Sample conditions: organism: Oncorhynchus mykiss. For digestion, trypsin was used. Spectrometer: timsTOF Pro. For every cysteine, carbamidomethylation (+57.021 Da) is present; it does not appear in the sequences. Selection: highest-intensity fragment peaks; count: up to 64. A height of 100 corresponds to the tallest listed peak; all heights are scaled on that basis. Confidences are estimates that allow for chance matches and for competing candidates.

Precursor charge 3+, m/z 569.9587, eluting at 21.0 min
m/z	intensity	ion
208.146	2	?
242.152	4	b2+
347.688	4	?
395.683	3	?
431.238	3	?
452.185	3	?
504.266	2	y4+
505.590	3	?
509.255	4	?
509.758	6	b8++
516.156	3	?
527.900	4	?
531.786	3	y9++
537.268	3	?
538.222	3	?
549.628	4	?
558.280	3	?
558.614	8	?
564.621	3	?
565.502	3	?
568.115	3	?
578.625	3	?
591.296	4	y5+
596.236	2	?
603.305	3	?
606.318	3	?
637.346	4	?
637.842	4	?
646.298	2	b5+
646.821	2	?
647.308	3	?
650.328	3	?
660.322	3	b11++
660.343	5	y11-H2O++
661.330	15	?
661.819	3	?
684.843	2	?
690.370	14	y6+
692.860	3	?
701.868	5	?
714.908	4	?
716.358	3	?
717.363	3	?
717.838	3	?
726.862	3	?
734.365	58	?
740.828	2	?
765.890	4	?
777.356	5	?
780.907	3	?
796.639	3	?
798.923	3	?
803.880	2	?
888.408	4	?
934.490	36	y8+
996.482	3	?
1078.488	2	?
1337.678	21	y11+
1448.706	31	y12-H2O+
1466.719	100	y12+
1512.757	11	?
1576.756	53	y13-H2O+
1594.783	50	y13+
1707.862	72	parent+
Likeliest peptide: IQEQM[Oxidation]KPFVSDIEK
Conf.: very high, 99%
Alternatives: nothing close
Modified residues: oxidation on M5
Formula: C75H122N18O25S
Explained intensity: 64%
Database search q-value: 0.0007
Neutral mass: 1706.854 Da
Order not fixed by the main ion series: Q4-M5, P7-F8, I12-K14